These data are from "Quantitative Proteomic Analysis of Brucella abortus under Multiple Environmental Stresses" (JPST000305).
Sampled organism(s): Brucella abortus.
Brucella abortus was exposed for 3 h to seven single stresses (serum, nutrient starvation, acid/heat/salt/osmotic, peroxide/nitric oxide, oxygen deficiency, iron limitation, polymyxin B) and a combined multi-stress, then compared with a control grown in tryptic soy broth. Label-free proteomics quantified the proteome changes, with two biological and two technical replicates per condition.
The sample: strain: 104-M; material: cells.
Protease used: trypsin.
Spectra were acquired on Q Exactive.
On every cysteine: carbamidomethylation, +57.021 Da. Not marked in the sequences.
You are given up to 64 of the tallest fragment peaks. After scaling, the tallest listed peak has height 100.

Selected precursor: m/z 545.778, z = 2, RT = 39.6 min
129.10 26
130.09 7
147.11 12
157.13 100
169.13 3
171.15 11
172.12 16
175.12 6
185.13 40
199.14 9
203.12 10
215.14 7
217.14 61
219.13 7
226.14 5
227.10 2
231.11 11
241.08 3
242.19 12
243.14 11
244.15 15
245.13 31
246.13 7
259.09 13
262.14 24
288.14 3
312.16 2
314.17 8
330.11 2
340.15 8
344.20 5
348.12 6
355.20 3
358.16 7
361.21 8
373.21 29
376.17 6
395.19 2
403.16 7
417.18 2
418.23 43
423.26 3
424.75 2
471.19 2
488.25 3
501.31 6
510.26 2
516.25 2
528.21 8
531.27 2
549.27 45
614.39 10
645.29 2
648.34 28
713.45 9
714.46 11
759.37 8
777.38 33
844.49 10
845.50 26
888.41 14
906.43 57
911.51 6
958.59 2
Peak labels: 147.11 [y1 +K], 262.14 [y2 +D], 361.21 [y3 +V], 418.23 [y4 +G], 549.27 [y5 +M], 648.34 [y6 +V], 777.38 [y7 +E], 906.43 [y8 +E], 510.26 [y9²⁺ +L], 185.13 [b2 +AL], 314.17 [b3 +E], 129.10 [y1-H2O], 130.09 [y1-NH3], 759.37 [y7-H2O], 888.41 [y8-H2O], 157.13 [a2], 241.08 [int(EE-H2O)], 259.09 [int(EE)], 288.14 [int(VMG)], 340.15 [int(EEV-H2O)], 358.16 [int(EEV)], 403.16 [int(MGVD)], 417.18 [int(EVMG)]
First choice: ALEEVMGVDK
Posterior probability: 0.99
Mods: none; Formula: C46H79N11O17S; Bond coverage: 9 of 9; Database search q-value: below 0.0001; Protein match: Lon protease (lon, P0C113); Protein's organism: Brucella abortus; Measured neutral mass: 1089.541 Da; Residues the ladder does not order: none
Likely interfering peptide: MLMVLKPEK/2 at m/z 544.82, with 373.21 [y3], 376.17 [b3], 501.31 [y4], 614.39 [y5], 713.45 [y6], 844.49 [y7]